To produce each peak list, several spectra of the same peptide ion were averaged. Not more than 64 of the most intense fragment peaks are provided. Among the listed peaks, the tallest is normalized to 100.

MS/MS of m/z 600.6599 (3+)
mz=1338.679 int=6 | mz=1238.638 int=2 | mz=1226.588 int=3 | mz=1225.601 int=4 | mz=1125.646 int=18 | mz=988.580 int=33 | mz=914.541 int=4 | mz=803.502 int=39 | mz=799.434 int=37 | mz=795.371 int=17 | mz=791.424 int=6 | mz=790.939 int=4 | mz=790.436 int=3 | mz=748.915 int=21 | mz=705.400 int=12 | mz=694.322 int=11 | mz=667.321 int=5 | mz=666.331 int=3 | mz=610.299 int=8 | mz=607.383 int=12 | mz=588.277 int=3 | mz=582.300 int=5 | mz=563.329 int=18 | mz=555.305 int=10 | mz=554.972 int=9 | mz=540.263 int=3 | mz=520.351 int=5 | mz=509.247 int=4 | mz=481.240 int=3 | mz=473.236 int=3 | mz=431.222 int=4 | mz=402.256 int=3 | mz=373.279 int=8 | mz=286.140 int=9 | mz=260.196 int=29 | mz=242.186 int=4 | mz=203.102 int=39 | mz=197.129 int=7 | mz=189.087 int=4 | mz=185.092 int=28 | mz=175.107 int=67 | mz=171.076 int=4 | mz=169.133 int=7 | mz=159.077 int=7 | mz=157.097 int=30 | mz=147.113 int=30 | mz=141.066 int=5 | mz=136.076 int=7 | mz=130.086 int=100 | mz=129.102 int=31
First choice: TTTSGNLHGQPVSFLLK - 99%
Mods: none
Theoretical neutral mass: 1798.9577 Da
Share of listed intensity explained: 81%
Backbone bonds with an ion: 11 of 16
Residues the ladder does not order: G5-L7, G9-Q10, P11-V12
Identified fragments:
mz=1338.679 int=6 [none] | mz=1238.638 int=2 [none] | mz=1226.588 int=3 [none] | mz=1225.601 int=4 [none] | mz=1125.646 int=18 [y10] | mz=988.580 int=33 [y9] | mz=914.541 int=4 [y8-NH3] | mz=803.502 int=39 [y7] | mz=799.434 int=37 [y15^2] | mz=795.371 int=17 [b8-NH3] | mz=791.424 int=6 [none] | mz=790.939 int=4 [y15-NH3^2] | mz=790.436 int=3 [y15-H2O^2] | mz=748.915 int=21 [y14^2] | mz=705.400 int=12 [y13^2] | mz=694.322 int=11 [none] | mz=667.321 int=5 [none] | mz=666.331 int=3 [none] | mz=610.299 int=8 [none] | mz=607.383 int=12 [y5] | mz=588.277 int=3 [none] | mz=582.300 int=5 [none] | mz=563.329 int=18 [y10^2] | mz=555.305 int=10 [none] | mz=554.972 int=9 [none] | mz=540.263 int=3 [none] | mz=520.351 int=5 [y4] | mz=509.247 int=4 [none] | mz=481.240 int=3 [none] | mz=473.236 int=3 [none] | mz=431.222 int=4 [int(PVSF)] | mz=402.256 int=3 [y7^2] | mz=373.279 int=8 [y3] | mz=286.140 int=9 [b3-H2O] | mz=260.196 int=29 [y2] | mz=242.186 int=4 [y2-H2O] | mz=203.102 int=39 [b2] | mz=197.129 int=7 [int(PV)] | mz=189.087 int=4 [int(TS)] | mz=185.092 int=28 [b2-H2O] | mz=175.107 int=67 [a2] | mz=171.076 int=4 [int(TS-H2O)] | mz=169.133 int=7 [int(PV-CO)] | mz=159.077 int=7 [none] | mz=157.097 int=30 [none] | mz=147.113 int=30 [y1] | mz=141.066 int=5 [none] | mz=136.076 int=7 [none] | mz=130.086 int=100 [y1-NH3] | mz=129.102 int=31 [y1-H2O]

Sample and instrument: The sample derives from Homo sapiens. Note that fragmentation was by HCD.